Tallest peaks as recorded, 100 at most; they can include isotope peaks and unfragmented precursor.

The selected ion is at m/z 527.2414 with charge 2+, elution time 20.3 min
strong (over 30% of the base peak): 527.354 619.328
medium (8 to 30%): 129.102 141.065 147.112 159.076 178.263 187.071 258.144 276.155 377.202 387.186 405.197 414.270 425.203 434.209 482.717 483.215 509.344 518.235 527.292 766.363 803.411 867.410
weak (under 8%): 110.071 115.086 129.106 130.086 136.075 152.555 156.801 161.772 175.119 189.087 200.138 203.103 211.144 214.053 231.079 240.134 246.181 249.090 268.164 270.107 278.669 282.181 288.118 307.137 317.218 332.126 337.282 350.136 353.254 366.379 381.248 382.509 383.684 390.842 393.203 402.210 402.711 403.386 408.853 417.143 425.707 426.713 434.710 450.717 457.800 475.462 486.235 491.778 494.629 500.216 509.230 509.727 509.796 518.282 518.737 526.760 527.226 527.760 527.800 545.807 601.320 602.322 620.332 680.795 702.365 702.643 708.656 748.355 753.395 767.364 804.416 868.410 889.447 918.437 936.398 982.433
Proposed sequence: ADTM(ox)TLEEK, probability 0.99
Mods: oxidation on M4; Elemental formula: C42H72N10O19S; Share of listed intensity explained: 50%; Backbone bonds with an ion: 8 of 8; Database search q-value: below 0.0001; Source protein: Neuronal-specific septin-3 (A0A2I3MWG7); Residues: 141-149; Precursor neutral mass: 1052.468 Da; Order not shown by the fragments: none
Fragment matches: 147.112 is y1, 276.155 is y2, 405.197 is y3, 518.282 is y4, 619.328 is y5, 766.363 is y6, 383.684 is y6(2+), 867.410 is y7, 434.209 is y7(2+), 982.433 is y8, 187.071 is b2, 288.118 is b3, 129.102 is y1-H2O, 130.086 is y1-NH3, 258.144 is y2-H2O, 387.186 is y3-H2O, 601.320 is y5-H2O, 702.365 is y6-CH4SO, 748.355 is y6-H2O, 803.411 is y7-CH4SO, 402.210 is y7-CH4SO(2+), 425.203 is y7-H2O(2+), 918.437 is y8-CH4SO, 482.717 is y8-H2O(2+), 270.107 is b3-H2O, 417.143 is b4-H2O, 159.076 is a2, 518.235 is p-H2O(2+), 231.079 is internal-TM(ox)-H2O, 249.090 is internal-TM(ox), 332.126 is internal-TM(ox)T-H2O, 350.136 is internal-TM(ox)T, 402.711 is y7-CH4SO(2+) 13C, 425.707 is y7-H2O(2+) 13C, 434.710 is y7(2+) 13C, 483.215 is y8-H2O(2+) 13C, 518.737 is p-H2O(2+) 13C, 602.322 is y5-H2O 13C, 620.332 is y5 13C, 767.364 is y6 13C, 804.416 is y7-CH4SO 13C, 868.410 is y7 13C

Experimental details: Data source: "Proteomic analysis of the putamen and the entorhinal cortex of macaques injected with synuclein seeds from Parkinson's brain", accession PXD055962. Sample details: organism: Papio (baboon). The digest was prepared with trypsin. Mass spectrometer: Orbitrap Fusion Lumos. Fragmentation method: HCD.